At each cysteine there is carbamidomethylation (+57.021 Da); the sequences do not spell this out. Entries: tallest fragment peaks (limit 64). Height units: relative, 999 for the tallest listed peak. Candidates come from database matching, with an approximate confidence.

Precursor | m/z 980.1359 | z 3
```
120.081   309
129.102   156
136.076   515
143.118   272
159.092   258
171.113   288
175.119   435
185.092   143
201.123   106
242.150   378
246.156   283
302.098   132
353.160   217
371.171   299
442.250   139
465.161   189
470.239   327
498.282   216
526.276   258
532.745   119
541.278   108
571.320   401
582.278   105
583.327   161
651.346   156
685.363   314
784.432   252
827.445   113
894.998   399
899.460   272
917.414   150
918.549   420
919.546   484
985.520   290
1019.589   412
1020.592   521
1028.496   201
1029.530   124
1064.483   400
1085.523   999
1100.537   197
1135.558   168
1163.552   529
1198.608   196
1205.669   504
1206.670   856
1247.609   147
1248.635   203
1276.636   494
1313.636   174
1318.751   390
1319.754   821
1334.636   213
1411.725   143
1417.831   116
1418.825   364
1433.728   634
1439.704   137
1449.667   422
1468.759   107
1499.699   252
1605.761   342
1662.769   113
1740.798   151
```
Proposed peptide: DSLRQEMGFVLYGEDIGEDVNPVEAR, confident
Modified residues: none
Calculated monoisotopic mass: 2937.3815 Da
Error: +1.5 ppm
Share of listed intensity explained: 39%
Bond coverage: 15 of 25
Explained peaks:
- F immonium, 120.08
- Y immonium, 136.08
- y1, 175.12
- y2, 246.16
- GED internal, 302.10
- YGED internal, 465.16
- b9^2, 532.75
- y5, 571.32
- b10^2, 582.28
- y6, 685.36
- y7, 784.43
- y8, 899.46
- b8, 917.41
- y9, 1028.50
- b9, 1064.48
- y10, 1085.52
- a10, 1135.56
- b10, 1163.55
- y11, 1198.61
- a11, 1248.64
- b11, 1276.64
- y12, 1313.64
- b12, 1439.70
- y14, 1499.70
- y15, 1662.77
- b15, 1740.80

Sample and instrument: The sample: organism: Metallosphaera javensis; material: whole cells; treatment: none (host monoculture). Protein digestion was performed with trypsin. Instrument and fragmentation method: Orbitrap Exploris 480, HCD.